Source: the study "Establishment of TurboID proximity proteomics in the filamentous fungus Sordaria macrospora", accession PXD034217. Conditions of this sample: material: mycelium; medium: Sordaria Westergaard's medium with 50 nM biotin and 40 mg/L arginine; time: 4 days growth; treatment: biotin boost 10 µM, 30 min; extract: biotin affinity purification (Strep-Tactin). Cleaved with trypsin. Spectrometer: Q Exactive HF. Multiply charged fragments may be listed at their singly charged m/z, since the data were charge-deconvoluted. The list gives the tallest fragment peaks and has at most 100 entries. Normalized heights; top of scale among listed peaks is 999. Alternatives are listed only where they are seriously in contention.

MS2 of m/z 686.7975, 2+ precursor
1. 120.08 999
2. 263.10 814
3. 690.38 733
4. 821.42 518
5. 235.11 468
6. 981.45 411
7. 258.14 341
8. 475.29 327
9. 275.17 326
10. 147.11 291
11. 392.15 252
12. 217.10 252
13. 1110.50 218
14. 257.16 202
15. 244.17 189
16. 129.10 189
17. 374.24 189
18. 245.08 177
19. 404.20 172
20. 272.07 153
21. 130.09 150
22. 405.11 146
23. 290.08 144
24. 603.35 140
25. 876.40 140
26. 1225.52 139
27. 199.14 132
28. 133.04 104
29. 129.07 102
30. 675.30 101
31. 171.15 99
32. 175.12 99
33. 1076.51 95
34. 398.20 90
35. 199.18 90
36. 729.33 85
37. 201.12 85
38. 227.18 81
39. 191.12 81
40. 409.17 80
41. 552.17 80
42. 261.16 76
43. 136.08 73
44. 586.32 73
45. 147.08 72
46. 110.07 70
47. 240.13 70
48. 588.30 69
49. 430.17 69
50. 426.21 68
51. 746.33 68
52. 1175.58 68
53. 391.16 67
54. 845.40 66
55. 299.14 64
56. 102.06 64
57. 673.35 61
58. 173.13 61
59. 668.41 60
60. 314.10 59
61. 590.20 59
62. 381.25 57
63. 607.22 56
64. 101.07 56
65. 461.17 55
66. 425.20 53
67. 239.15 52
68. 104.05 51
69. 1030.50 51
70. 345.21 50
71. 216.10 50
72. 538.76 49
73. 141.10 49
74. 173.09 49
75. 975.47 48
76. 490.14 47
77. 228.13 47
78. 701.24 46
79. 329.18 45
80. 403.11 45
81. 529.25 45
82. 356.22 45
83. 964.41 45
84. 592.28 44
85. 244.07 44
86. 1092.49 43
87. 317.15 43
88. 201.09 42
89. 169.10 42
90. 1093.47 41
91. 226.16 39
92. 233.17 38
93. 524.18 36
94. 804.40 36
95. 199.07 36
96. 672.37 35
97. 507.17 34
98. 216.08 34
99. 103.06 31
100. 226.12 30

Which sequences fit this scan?
FDEC(cam)MSQTVQK 99%

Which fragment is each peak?
147.11 y_1, 275.17 y_2, 374.24 y_3, 475.29 y_4, 603.35 y_5, 690.38 y_6, 821.42 y_7, 981.45 y_8, 1110.50 y_9, 1225.52 y_10, 263.10 b_2, 392.15 b_3, 552.17 b_4, 129.10 y_1-H2O, 130.09 y_1-NH3, 257.16 y_2-H2O, 258.14 y_2-NH3, 586.32 y_5-NH3, 672.37 y_6-H2O, 673.35 y_6-NH3, 804.40 y_7-NH3, 1093.47 y_9-NH3, 235.11 a_2, 524.18 a_4, 173.13 int(TV-CO), 201.12 int(TV), 216.10 int(SQ), 228.13 int(VQ), 245.08 int(DE), 272.07 int(EC(cam)-H2O), 290.08 int(EC(cam)), 299.14 int(SQT-H2O), 317.15 int(SQT), 329.18 int(QTV), 405.11 int(DEC(cam)), 507.17 int(C(cam)MSQ), 101.07 imm Q, 102.06 imm E, 104.05 imm M, 120.08 imm F, 133.04 imm C(cam)

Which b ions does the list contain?
b2, b3 and b4.

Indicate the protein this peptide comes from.
Adenylyl cyclase-associated protein (SMACR_01847, A0A8S9A8E0), residues 74 to 84.